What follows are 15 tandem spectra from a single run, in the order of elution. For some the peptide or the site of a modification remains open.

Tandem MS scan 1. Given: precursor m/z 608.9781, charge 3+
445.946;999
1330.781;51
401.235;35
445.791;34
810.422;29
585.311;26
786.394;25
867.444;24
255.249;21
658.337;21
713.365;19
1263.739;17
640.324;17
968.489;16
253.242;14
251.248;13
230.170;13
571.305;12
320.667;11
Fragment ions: 230.170 is whole tag, 401.235 is b2+, 571.305 is b4+, 585.311 is y6+, 640.324 is b5-H2O+, 658.337 is b5+, 713.365 is y7+, 786.394 is b7+, 810.422 is y8+, 867.444 is y9+, 968.489 is y10+
Matches:
- (+229.16)-GNP(+15.99)GSAGATGPQGQAGPR (75%)

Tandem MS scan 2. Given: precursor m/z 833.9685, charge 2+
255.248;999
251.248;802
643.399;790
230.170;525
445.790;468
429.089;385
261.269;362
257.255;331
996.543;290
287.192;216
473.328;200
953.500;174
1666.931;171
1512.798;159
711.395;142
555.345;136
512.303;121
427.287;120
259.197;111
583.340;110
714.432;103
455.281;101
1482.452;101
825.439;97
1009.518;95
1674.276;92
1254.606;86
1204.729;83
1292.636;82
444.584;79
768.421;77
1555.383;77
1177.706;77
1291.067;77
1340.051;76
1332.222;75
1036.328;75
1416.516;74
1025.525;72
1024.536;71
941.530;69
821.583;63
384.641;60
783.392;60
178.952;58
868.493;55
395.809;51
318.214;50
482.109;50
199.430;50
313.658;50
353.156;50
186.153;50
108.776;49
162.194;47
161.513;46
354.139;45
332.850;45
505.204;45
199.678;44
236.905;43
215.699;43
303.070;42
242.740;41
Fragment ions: 230.170 is whole tag, 259.197 is a1+, 287.192 is b1+, 427.287 is a3+, 455.281 is b3+, 473.328 is y2+, 512.303 is b4+, 555.345 is a5+, 583.340 is b5+, 643.399 is y4+, 711.395 is b6+, 714.432 is y5+, 768.421 is b7+, 825.439 is b8+, 953.500 is b10+, 996.543 is a11+, 1024.536 is b11+, 1666.931 is precursor+
Matches:
- (+229.16)-GPAGAQGGAGAP(+15.99)GPK(+229.16) (75%)

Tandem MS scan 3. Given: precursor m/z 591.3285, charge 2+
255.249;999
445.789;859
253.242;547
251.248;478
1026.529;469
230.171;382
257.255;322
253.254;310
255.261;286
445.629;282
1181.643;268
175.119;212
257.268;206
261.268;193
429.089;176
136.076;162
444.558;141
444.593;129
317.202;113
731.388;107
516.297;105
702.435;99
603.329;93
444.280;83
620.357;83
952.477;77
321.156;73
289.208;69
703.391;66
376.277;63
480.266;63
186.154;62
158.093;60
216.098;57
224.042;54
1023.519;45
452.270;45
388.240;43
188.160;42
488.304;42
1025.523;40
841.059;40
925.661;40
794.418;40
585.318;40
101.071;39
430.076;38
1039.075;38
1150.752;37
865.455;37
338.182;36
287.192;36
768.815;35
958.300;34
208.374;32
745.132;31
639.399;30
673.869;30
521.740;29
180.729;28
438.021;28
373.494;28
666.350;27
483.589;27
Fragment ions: 101.071 is imm(Q), 136.076 is imm(Y), 158.093 is y1-NH3+, 175.119 is y1+, 230.171 is whole tag, 289.208 is a1+, 317.202 is b1+, 321.156 is y2-NH3+, 338.182 is y2+, 388.240 is b2+, 488.304 is a4+, 516.297 is b4+, 585.318 is b5-H2O+, 603.329 is b5+, 666.350 is y5+, 703.391 is a6+, 731.388 is b6+, 794.418 is y7+, 865.455 is y8+, 1181.643 is precursor+
Matches:
- (+229.16)-SAGASQLYR (90%)

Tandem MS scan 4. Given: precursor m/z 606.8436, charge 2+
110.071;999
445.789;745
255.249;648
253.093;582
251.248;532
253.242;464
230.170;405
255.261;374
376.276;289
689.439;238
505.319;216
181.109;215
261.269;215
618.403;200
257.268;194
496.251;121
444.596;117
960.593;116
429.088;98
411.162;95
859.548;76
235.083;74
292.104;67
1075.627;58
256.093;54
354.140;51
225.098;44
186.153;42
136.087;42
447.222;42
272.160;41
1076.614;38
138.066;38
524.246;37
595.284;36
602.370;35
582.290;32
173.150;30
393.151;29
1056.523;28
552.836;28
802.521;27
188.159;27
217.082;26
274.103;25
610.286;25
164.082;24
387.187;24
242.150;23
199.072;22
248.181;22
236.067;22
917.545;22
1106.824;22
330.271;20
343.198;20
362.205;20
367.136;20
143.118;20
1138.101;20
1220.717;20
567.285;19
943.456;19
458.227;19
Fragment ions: 110.071 is imm(H), 225.098 is a2+, 230.170 is whole tag, 235.083 is b2-H2O+, 242.150 is internal-GIA, 253.093 is b2+, 256.093 is internal-DTG-H2O, 272.160 is internal-TGI, 274.103 is internal-DTG, 343.198 is internal-TGIA, 354.140 is b3+, 376.276 is y1+, 387.187 is internal-DTGI, 393.151 is b4-H2O+, 411.162 is b4+, 496.251 is a5+, 505.319 is y2+, 524.246 is b5+, 567.285 is a6+, 595.284 is b6+, 618.403 is y3+, 689.439 is y4+, 802.521 is y5+, 859.548 is y6+, 960.593 is y7+, 1075.627 is y8+
Matches:
- HDTGIALEK(+229.16) (99%)

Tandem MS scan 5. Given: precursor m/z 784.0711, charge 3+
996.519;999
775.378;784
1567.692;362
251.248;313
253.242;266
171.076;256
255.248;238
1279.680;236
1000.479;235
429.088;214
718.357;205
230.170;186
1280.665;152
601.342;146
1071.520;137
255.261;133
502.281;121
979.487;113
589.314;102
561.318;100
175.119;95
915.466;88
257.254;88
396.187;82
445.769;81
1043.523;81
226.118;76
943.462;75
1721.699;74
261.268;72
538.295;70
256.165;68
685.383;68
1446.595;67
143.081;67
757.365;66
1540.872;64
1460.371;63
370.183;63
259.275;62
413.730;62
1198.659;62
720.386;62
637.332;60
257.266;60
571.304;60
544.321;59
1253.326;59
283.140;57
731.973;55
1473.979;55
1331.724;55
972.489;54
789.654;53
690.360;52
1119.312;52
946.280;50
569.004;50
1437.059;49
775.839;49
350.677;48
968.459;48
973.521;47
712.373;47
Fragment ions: 143.081 is internal-P(+15.99)G-CO, 171.076 is internal-P(+15.99)G, 175.119 is y1+, 226.118 is internal-PQ, 230.170 is whole tag, 283.140 is internal-GPQ, 396.187 is internal-P(+15.99)GPQ, 413.730 is y8++, 502.281 is b4+, 544.321 is y5+, 561.318 is a5+, 571.304 is b5-H2O+, 589.314 is b5+, 601.342 is y6+, 690.360 is a6+, 712.373 is y7-NH3+, 718.357 is b6+, 757.365 is b7-H2O+, 775.378 is b7+, 915.466 is a9+, 943.462 is b9+, 972.489 is a10+, 979.487 is y10-NH3+, 996.519 is y10+, 1000.479 is b10+, 1071.520 is b11+, 1279.680 is y13+
Matches:
- (+229.16)-GSAGSEGPAGAP(+15.99)GIP(+15.99)GPQGIAGQR (70%)

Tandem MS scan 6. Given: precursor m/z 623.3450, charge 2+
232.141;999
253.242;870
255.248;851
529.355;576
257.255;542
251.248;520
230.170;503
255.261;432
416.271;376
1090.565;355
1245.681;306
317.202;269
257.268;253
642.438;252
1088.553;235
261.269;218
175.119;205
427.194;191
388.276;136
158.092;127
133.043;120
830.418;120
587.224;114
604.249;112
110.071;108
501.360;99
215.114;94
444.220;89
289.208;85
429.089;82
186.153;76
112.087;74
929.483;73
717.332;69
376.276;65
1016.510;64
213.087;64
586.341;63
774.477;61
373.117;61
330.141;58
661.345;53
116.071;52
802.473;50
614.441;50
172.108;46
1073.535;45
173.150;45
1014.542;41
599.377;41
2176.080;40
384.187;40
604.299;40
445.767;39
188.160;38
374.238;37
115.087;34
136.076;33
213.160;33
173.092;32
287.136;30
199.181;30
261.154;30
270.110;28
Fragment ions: 112.087 is imm(R-NH3), 133.043 is imm(C(cam)), 158.092 is y1-NH3+, 175.119 is y1+, 215.114 is y2-NH3+, 230.170 is whole tag, 232.141 is y2+, 270.110 is internal-PDG, 289.208 is a1+, 317.202 is b1+, 330.141 is y3-NH3+, 373.117 is internal-C(+57.02)PD, 388.276 is a2+, 416.271 is b2+, 427.194 is y4-NH3+, 444.220 is y4+, 501.360 is a3+, 529.355 is b3+, 587.224 is y5-NH3+, 604.249 is y5+, 614.441 is a4+, 642.438 is b4+, 717.332 is y6+, 774.477 is a5+, 802.473 is b5+, 830.418 is y7+, 929.483 is y8+, 1014.542 is b7+, 1245.681 is precursor+
Matches:
- (+229.16)-SVLIC(+57.02)PDGR (99%)

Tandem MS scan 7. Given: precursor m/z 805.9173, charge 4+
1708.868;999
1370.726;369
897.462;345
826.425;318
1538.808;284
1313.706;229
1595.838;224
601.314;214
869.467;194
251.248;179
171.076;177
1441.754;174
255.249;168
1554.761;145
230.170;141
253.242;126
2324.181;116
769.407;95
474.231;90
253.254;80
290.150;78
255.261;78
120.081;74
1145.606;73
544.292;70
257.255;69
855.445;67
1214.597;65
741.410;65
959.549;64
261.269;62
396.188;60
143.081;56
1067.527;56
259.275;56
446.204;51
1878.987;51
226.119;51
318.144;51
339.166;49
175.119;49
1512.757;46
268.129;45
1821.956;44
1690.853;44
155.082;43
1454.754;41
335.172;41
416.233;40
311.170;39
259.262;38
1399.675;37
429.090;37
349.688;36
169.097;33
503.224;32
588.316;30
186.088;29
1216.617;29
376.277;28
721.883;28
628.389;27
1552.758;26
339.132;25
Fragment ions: 120.081 is imm(F), 143.081 is internal-P(+15.99)G-CO, 155.082 is internal-GP, 169.097 is internal-PA, 171.076 is internal-P(+15.99)G, 175.119 is y1+, 186.088 is internal-QG, 226.119 is internal-GPA, 230.170 is whole tag, 268.129 is internal-P(+15.99)GP, 318.144 is internal-P(+15.99)GF, 339.166 is internal-P(+15.99)GPA, 396.188 is internal-P(+15.99)GPAG, 416.233 is b2+, 446.204 is internal-P(+15.99)GFQ, 474.231 is y4+, 503.224 is internal-P(+15.99)GFQG, 544.292 is b3+, 601.314 is b4+, 741.410 is a6+, 769.407 is b6+, 826.425 is b7+, 869.467 is a8+, 897.462 is b8+, 959.549 is y7+, 1067.527 is b10+, 1145.606 is y9+, 1214.597 is b11+, 1313.706 is y11+, 1370.726 is y12+, 1399.675 is b13+, 1441.754 is y13+, 1512.757 is b14+, 1538.808 is y14+, 1595.838 is y15+, 1690.853 is y16-H2O+, 1708.868 is y16+, 1821.956 is y17+, 1878.987 is y18+, 2324.181 is y22+
Matches:
- (+229.16)-GEQGPAGAP(+15.99)GFQGLP(+15.99)GPAGPAGEAGK(+229.16)P(+15.99)GER (75%)

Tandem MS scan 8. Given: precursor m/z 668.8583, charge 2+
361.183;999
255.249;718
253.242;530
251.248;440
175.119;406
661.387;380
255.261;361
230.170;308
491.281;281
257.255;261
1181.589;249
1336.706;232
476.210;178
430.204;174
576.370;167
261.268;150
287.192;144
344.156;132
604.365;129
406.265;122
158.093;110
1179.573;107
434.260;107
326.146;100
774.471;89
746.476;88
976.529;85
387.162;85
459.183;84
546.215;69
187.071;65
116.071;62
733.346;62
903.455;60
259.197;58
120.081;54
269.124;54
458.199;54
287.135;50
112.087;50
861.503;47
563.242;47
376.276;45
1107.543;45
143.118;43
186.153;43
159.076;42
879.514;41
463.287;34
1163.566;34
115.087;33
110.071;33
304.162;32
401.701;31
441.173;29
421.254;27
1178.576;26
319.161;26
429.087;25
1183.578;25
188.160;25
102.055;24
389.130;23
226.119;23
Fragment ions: 102.055 is imm(E), 112.087 is imm(R-NH3), 120.081 is imm(F), 158.093 is y1-NH3+, 159.076 is internal-GE-CO, 175.119 is y1+, 187.071 is internal-GE, 230.170 is whole tag, 259.197 is a1+, 287.135 is y2-NH3+, 287.192 is b1+, 304.162 is y2+, 344.156 is y3-NH3+, 361.183 is y3+, 389.130 is internal-SN(+0.98)GE, 406.265 is a2+, 434.260 is b2+, 458.199 is y4-H2O+, 459.183 is y4-NH3+, 463.287 is a3+, 476.210 is y4+, 491.281 is b3+, 546.215 is y5-NH3+, 563.242 is y5+, 576.370 is a4+, 604.365 is b4+, 661.387 is b5+, 733.346 is y7+, 746.476 is a6+, 774.471 is b6+, 861.503 is b7+, 903.455 is y9+, 976.529 is b8+, 1336.706 is precursor+
Matches:
- (+229.16)-GFGIGISN(+0.98)GER (99%)

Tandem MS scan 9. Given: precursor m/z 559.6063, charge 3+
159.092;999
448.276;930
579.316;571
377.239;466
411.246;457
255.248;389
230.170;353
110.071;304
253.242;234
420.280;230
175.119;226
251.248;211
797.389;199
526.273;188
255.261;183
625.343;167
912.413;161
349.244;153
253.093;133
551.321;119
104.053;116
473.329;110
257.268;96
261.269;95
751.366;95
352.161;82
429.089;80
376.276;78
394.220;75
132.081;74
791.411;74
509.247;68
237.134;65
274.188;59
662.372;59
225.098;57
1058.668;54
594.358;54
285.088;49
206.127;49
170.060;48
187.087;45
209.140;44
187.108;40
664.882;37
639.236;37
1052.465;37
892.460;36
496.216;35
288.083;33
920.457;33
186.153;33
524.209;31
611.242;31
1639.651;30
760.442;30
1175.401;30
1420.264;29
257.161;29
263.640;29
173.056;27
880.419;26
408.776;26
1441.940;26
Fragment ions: 104.053 is imm(M), 110.071 is imm(H), 159.092 is imm(W), 173.056 is internal-N(+0.98)G, 175.119 is y1+, 206.127 is y3++, 209.140 is internal-HV-CO, 225.098 is internal-DH-CO, 230.170 is whole tag, 237.134 is internal-HV, 253.093 is internal-DH, 257.161 is y2-NH3+, 263.640 is y4++, 274.188 is y2+, 288.083 is internal-N(+0.98)GD, 349.244 is a1+, 352.161 is internal-VDH, 377.239 is b1+, 394.220 is y3-NH3+, 411.246 is y3+, 420.280 is a2+, 448.276 is b2+, 509.247 is y4-NH3+, 526.273 is y4+, 551.321 is a3+, 579.316 is b3+, 625.343 is y5+, 797.389 is y7+, 880.419 is b5+, 912.413 is y8+, 1052.465 is b7+
Matches:
- (+229.16)-FAMWN(+0.98)GDVDHVR (99%)

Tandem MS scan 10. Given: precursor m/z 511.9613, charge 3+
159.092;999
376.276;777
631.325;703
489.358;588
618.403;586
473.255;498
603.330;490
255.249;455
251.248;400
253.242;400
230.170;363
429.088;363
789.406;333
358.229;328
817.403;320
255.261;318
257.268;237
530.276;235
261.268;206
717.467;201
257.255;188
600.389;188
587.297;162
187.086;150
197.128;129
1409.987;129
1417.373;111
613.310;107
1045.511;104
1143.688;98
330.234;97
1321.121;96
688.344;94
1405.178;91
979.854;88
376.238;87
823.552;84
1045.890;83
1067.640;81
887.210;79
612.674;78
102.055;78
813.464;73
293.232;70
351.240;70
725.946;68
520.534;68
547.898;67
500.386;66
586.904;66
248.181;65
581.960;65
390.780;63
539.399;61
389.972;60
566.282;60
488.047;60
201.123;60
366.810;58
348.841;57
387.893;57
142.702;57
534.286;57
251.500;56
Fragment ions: 102.055 is imm(E), 159.092 is imm(W), 230.170 is whole tag, 330.234 is a1+, 358.229 is b1+, 376.276 is y1+, 473.255 is b2+, 489.358 is y2+, 530.276 is b3+, 600.389 is y3-H2O+, 603.330 is a4+, 613.310 is b4-H2O+, 618.403 is y3+, 631.325 is b4+, 717.467 is y4+, 789.406 is a5+, 817.403 is b5+, 1045.511 is b7+
Matches:
- (+229.16)-QN(+0.98)GTWVELK(+229.16) (99%)

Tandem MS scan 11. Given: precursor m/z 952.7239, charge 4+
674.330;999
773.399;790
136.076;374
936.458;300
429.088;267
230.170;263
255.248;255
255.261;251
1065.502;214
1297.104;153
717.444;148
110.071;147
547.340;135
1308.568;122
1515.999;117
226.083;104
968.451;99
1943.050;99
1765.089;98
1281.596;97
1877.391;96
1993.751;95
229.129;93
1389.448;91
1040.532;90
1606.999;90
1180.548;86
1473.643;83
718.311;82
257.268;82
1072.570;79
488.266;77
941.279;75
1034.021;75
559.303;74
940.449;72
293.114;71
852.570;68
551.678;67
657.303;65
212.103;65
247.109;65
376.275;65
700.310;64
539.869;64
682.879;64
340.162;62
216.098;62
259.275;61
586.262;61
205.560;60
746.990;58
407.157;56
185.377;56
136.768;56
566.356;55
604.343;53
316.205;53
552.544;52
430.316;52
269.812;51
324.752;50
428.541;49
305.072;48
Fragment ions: 110.071 is imm(H), 136.076 is imm(Y), 212.103 is internal-PGG, 216.098 is internal-TN, 230.170 is whole tag, 293.114 is internal-YE, 340.162 is internal-PGGQ, 376.275 is y1+, 407.157 is internal-YEN, 488.266 is b3+, 547.340 is y3+, 559.303 is b4+, 657.303 is b5-NH3+, 674.330 is b5+, 717.444 is y5+, 773.399 is b6+, 936.458 is b7+, 1065.502 is b8+, 1072.570 is y8+
Matches:
- (+229.16)-SGNADVYENEIPGGQYTNLHFQAHSMGLGNK(+229.16) isolated at M+1 (85%)

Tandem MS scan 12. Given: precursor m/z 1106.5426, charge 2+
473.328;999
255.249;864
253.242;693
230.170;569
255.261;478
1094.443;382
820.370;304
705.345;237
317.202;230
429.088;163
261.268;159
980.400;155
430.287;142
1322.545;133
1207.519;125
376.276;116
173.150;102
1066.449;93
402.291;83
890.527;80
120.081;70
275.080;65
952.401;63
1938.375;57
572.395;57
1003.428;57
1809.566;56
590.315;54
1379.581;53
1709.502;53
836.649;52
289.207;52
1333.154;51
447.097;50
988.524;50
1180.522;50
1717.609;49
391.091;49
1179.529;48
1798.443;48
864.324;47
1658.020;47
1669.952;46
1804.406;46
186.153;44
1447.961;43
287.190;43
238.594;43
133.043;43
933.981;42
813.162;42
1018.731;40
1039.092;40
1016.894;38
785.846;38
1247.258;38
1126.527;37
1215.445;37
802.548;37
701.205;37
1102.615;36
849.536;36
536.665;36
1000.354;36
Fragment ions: 120.081 is imm(F), 133.043 is imm(C(cam)), 230.170 is whole tag, 275.080 is internal-C(+57.02)N, 289.207 is a1+, 317.202 is b1+, 376.276 is y1+, 391.091 is internal-C(+57.02)DD, 402.291 is a2+, 430.287 is b2+, 473.328 is y2+, 572.395 is y3+, 590.315 is b3+, 705.345 is b4+, 820.370 is b5+, 890.527 is y6+, 952.401 is a6+, 980.400 is b6+, 988.524 is y7-NH3+, 1066.449 is a7+, 1094.443 is b7+, 1179.529 is a8+, 1180.522 is a8+ isotope, 1207.519 is b8+, 1322.545 is b9+, 1379.581 is b10+
Matches:
- (+229.16)-SLC(+57.02)DDC(+57.02)NIN(+0.98)GFNVPK(+229.16) (90%)

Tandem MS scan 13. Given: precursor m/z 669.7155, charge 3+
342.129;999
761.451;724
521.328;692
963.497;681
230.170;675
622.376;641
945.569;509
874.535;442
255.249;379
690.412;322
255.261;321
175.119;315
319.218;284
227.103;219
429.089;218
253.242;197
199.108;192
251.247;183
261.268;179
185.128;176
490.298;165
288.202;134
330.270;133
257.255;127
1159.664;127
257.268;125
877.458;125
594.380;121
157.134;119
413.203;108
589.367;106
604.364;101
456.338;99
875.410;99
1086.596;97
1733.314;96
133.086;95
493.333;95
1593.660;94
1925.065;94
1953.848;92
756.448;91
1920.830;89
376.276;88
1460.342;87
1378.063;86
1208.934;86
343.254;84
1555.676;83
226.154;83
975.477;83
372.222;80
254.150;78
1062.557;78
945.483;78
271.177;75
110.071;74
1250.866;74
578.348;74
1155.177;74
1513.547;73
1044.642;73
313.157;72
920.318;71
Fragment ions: 157.134 is internal-AI-CO, 175.119 is y1+, 185.128 is internal-AI, 199.108 is internal-TP, 227.103 is internal-PE, 230.170 is whole tag, 271.177 is y2-NH3+, 288.202 is y2+, 330.270 is a1+, 342.129 is internal-PED, 372.222 is y3-NH3+, 490.298 is y4+, 493.333 is a2+, 521.328 is b2+, 589.367 is y5+, 594.380 is a3+, 604.364 is b3-H2O+, 622.376 is b3+, 690.412 is y6+, 761.451 is y7+, 874.535 is y8+, 945.483 is b6-H2O+, 945.569 is y9+, 963.497 is b6+, 1044.642 is y10+, 1062.557 is b7+, 1159.664 is y11+
Matches:
- K(+229.16)YTPEDVAIATVTTLR (95%)

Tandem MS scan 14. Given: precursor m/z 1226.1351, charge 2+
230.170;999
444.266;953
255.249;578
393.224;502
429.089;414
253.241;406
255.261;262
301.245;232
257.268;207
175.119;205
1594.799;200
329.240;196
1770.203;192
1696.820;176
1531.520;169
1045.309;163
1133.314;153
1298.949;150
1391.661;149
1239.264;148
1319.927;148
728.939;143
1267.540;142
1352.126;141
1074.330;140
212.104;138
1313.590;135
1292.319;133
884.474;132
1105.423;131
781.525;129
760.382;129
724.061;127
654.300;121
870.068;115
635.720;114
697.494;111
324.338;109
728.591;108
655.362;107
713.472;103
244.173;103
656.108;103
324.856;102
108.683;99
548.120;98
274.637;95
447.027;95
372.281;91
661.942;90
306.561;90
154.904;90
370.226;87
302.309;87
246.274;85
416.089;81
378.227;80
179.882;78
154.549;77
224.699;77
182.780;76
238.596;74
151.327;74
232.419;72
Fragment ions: 175.119 is y1+, 230.170 is whole tag, 301.245 is a1+, 329.240 is b1+, 393.224 is y3+, 444.266 is b2+, 655.362 is b4+
Matches:
- (+229.16)-VDPNVEVVC(+57.02)GAPSIYLDFAR isolated at M+1 (75%)

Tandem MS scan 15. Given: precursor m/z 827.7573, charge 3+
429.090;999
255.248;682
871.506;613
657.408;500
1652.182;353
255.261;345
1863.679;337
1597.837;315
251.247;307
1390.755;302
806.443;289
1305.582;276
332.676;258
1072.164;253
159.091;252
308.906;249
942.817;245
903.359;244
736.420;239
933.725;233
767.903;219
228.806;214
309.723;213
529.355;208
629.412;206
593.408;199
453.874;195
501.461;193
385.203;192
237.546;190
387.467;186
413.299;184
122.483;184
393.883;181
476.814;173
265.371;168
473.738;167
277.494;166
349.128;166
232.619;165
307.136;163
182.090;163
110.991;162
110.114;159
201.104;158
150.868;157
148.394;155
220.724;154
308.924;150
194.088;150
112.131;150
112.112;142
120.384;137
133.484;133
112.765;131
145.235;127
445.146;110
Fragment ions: 159.091 is imm(W), 529.355 is b3+, 657.408 is b4+, 806.443 is y5+, 871.506 is b6+
Matches:
- (+229.16)-VLSQVDISN(+0.98)GMDWSDDLK(+229.16) (40%)

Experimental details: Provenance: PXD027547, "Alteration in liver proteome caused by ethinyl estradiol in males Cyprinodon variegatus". The biological source of the sample is Cyprinodon variegatus. Experimental condition: run type: fraction series; material: liver; sex: male; TMT mix: 5 ethinyl estradiol 100 ng/L pools and 5 solvent control (DMSO) pools; time: 7 days exposure. The sample was digested using trypsin. For these measurements the instrument was LTQ Orbitrap Elite.